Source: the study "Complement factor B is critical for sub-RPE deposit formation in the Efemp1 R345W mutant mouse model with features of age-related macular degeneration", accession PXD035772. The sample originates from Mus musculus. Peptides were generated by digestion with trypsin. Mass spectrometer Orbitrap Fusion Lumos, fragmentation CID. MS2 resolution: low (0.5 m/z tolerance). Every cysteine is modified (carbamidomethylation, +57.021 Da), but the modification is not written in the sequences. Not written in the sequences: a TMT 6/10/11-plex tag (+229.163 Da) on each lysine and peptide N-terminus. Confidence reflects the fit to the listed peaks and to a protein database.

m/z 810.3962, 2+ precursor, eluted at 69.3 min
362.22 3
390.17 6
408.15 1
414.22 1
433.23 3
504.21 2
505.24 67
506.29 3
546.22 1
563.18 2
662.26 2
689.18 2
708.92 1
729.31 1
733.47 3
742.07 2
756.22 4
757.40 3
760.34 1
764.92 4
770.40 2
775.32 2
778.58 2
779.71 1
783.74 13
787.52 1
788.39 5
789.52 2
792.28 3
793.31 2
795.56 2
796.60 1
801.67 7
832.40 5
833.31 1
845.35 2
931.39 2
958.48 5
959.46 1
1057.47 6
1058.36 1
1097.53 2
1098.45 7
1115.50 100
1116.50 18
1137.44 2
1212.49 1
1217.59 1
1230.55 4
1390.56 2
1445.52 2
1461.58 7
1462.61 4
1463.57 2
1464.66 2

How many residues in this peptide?
Number of residues: 12.

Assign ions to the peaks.
y4 563.18, y5 662.26, y7 832.40, y10 1115.50, y11 1230.55, b1 390.17, b2 505.24, b5 788.39, b6 845.35, b7 958.48, b8 1057.47, b9 1217.59, y10-NH3 1098.45, a1 362.22, b2 M+1 506.29, b5 M+1 789.52, y7 M+1 833.31, b7 M+1 959.46, b8 M+1 1058.36, y10 M+1 1116.50

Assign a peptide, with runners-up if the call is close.
1. CDPSVGLVCNNR	99%

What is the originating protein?
Mucin-2 (Muc5ac, E9QAQ8), residues 1828 to 1839 (not unique: other genes encoding it, 1).

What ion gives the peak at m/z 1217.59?
m/z 1217.59: b9, the first 9 residues (CDPSVGLVC), charge 1+.